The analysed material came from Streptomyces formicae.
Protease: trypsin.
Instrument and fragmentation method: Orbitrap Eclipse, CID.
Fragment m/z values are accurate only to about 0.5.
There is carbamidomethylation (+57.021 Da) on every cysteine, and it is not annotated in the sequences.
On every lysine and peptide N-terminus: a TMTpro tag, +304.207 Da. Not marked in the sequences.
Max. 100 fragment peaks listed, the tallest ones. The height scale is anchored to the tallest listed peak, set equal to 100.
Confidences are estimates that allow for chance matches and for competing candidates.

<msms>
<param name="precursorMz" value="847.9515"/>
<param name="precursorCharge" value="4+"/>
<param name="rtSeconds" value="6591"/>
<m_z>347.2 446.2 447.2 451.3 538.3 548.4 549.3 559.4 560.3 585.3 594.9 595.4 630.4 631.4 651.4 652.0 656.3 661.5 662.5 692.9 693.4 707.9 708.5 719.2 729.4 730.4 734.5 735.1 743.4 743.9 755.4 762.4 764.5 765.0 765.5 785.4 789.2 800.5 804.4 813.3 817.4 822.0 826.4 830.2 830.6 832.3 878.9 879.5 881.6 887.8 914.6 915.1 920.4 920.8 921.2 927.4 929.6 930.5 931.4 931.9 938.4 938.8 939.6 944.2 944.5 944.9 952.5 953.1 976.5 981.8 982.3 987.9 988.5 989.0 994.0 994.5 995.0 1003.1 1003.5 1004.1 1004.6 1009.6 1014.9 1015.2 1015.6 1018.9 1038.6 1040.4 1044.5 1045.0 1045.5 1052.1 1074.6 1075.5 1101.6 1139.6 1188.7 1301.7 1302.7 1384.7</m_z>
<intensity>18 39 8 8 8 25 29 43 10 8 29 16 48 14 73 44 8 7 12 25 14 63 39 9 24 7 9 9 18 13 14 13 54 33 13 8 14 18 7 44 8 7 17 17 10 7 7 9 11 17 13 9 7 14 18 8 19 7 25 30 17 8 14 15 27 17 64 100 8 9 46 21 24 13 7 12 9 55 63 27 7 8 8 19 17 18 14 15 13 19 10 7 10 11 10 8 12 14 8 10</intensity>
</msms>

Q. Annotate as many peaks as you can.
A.
ion	m/z
y3	347.2
y4	446.2
y5	559.4
y6	630.4
y7	729.4
y8	800.5
y9	929.6
y11	1101.6
y14	1384.7
y18(2+)	931.4
y19(2+)	987.9
y20(2+)	1044.5
b5	832.3
b8	1075.5
b8(2+)	538.3
b9	1188.7
b10	1301.7
b10(2+)	651.4
b12(2+)	764.5
b13(2+)	822.0
b15(2+)	952.5
b16(2+)	1003.5
b16-H2O(2+)	994.0
y15(2+) or b4-H2O	743.4
y4+i	447.2
y5+i	560.3
y6+i	631.4
y7+i	730.4
y9+i	930.5
b10+i	1302.7

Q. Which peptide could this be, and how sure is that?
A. EVLDAGADLILLDNFTPGETAEAVALVDGR
How sure: very high

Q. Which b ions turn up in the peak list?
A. b5, b8, b9, b10, b12, b13, b15 and b16.

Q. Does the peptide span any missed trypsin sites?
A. Missed sites: 0.

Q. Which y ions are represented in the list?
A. y3, y4, y5, y6, y7, y8, y9, y11, y14, y18, y19 and y20.